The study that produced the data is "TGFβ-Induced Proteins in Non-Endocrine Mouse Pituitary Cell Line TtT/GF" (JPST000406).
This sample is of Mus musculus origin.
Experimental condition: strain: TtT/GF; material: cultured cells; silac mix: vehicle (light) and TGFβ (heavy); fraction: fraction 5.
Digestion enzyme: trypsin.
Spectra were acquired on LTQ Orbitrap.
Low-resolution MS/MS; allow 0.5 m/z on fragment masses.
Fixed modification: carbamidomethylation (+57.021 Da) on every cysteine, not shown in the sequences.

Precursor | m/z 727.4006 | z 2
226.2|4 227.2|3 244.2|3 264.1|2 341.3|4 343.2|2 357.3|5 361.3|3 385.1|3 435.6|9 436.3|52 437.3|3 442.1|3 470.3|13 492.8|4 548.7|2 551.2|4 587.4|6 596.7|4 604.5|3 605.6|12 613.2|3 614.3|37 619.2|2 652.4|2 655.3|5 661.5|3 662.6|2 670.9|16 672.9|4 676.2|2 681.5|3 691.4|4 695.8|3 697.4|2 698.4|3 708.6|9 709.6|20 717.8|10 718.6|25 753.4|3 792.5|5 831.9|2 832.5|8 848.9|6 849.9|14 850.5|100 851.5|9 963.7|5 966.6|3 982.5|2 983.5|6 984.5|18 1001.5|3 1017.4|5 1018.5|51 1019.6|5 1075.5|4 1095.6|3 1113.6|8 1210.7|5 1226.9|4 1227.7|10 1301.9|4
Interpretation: ILNEK(+6)PTTDGPEK(+6) (prob. 99%)
Molecular formula: C50[13C]12H104N16O23
Calculated mass: 1452.7863 Da
Cleavages seen: 10 of 12
Protein match: STE20-like serine/threonine-protein kinase (Slk, O54988)
Protein positions: 380-392
Taxon: Mus musculus
Precursor neutral mass: 1452.787 Da
Residues the ladder does not order: P11-K13
Peak assignments:
226.2|4[none] 227.2|3[b2] 244.2|3[none] 264.1|2[none] 341.3|4[b3] 343.2|2[none] 357.3|5[none] 361.3|3[none] 385.1|3[none] 435.6|9[none] 436.3|52[y4] 437.3|3[y4 M+1] 442.1|3[none] 470.3|13[b4] 492.8|4[y9^2] 548.7|2[none] 551.2|4[y5] 587.4|6[b5-NH3] 596.7|4[none] 604.5|3[b5] 605.6|12[none] 613.2|3[none] 614.3|37[y11^2] 619.2|2[none] 652.4|2[y6] 655.3|5[none] 661.5|3[none] 662.6|2[none] 670.9|16[y12^2] 672.9|4[none] 676.2|2[none] 681.5|3[none] 691.4|4[none] 695.8|3[none] 697.4|2[none] 698.4|3[none] 708.6|9[none] 709.6|20[none] 717.8|10[none] 718.6|25[parent-H2O^2] 753.4|3[y7] 792.5|5[none] 831.9|2[none] 832.5|8[y8-H2O] 848.9|6[none] 849.9|14[none] 850.5|100[y8] 851.5|9[y8 M+1] 963.7|5[none] 966.6|3[y9-H2O] 982.5|2[none] 983.5|6[none] 984.5|18[y9] 1001.5|3[b9-NH3] 1017.4|5[none] 1018.5|51[b9] 1019.6|5[b9 M+1] 1075.5|4[b10] 1095.6|3[y10-H2O] 1113.6|8[y10] 1210.7|5[y11-NH3] 1226.9|4[none] 1227.7|10[y11] 1301.9|4[none]